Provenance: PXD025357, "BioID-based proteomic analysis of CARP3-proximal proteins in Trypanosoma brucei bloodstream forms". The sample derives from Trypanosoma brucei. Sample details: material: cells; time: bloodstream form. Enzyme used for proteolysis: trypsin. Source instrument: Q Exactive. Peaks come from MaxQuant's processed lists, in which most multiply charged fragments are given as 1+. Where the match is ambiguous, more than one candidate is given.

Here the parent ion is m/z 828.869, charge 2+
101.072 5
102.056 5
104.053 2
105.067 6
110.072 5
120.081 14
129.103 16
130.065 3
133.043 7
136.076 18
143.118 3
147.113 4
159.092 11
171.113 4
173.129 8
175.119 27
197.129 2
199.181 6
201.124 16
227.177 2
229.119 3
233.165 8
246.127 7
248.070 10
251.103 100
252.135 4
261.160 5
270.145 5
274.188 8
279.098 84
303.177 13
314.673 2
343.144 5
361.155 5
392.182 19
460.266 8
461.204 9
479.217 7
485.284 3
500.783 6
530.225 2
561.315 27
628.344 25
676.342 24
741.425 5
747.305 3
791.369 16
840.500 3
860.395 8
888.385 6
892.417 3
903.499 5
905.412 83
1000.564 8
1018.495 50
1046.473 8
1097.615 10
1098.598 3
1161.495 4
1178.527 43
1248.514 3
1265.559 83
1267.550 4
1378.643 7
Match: DYLSC(cam)INDDTWVR (almost certain, 99%)
Formula: C71H105N19O25S
Theoretical neutral mass: 1655.7250 Da
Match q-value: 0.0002
Protein: Uncharacterized protein (Tb11.01.6510, Q381U7)
Protein positions: 33-45
Protein's organism: Trypanosoma brucei
Measured neutral mass: 1655.723 Da
Order not fixed by the main ion series: D1-Y2
Explained peaks:
ion	m/z
a(2)	251.10
b(2)	279.10
y(7)	905.41
y(10)	1265.56
y(8)	1018.50
y(9)	1178.53
y(1)	175.12
y(4)	561.32
y(5)	676.34
b(3)	392.18
immonium Y	136.08
y(6)	791.37
internal LS	201.12
immonium W	159.09
internal SC(cam)	248.07
b(4)-H2O	461.20
y(2)	274.19
y(3)	460.27
internal LS-CO	173.13
immonium C(cam)	133.04
b(4)	479.22
y(11)	1378.64
y(7)-NH3	888.39
internal LSC(cam)	361.16
internal LSC(cam)-H2O	343.14
y(9)-NH3	1161.50